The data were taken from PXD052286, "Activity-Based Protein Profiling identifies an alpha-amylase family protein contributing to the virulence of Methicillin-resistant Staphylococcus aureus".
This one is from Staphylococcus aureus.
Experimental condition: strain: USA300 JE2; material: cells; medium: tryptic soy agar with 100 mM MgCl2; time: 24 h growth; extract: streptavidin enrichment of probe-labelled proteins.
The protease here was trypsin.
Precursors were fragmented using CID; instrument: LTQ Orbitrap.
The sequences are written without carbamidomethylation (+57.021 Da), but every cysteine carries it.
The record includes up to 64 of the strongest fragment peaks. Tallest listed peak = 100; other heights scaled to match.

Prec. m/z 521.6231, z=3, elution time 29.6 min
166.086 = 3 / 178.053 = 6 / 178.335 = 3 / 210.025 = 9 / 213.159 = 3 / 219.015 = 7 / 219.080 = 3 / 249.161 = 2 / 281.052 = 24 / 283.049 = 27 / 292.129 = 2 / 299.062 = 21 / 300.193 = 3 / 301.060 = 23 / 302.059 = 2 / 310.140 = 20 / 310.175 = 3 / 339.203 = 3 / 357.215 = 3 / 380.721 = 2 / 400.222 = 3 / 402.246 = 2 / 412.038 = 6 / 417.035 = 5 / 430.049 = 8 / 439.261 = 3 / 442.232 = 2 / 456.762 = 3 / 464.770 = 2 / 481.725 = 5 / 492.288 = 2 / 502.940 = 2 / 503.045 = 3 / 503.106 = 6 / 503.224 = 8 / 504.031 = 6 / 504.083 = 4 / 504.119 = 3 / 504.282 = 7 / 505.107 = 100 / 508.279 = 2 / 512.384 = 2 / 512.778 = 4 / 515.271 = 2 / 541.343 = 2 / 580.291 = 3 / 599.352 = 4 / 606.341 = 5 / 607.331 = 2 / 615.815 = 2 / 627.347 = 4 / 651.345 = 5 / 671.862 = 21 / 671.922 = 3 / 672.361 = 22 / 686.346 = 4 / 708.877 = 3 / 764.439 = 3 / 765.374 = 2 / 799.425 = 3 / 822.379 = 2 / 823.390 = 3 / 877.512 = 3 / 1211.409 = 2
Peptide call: KDANASVILNNLYK, probability 90%
Molecular formula: C69H115N19O22 | Explained intensity: 8% | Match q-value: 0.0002 | Observed mass: 1561.847 Da
Assigned peaks:
310.18	y2
400.22	b8²⁺
439.26	y7²⁺
456.76	b9²⁺
627.35	b12²⁺
651.35	y5
686.35	b7
708.88	b13²⁺
764.44	y6
799.43	b8
877.51	y7